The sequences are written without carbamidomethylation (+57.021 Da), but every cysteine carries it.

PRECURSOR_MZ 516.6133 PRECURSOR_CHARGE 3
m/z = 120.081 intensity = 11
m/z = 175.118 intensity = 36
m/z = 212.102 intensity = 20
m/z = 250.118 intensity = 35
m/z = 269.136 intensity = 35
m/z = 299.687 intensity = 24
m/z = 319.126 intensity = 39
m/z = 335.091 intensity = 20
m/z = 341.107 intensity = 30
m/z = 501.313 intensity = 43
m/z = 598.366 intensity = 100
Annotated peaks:
y1 +R	175.12
y4 +NVL	501.31
y5 +P	598.37
y5 2+	299.69
int(PN)	212.10
Sequences that fit:
- GSPMYSIITPNVLR: 60%

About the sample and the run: The sample material stems from Rattus norvegicus. The study defines the protein composition of scent marks deposited by female rats and compares it with voided urine and clitoral gland extracts to identify the tissue origin of scent proteins. Samples come from Brown Norway and Wistar Han laboratory females and from wild-caught females, and were analysed by label-free quantitative proteomics. Sample details: method: nanoLC-MS/MS, data-dependent acquisition, label-free. The protease used was trypsin.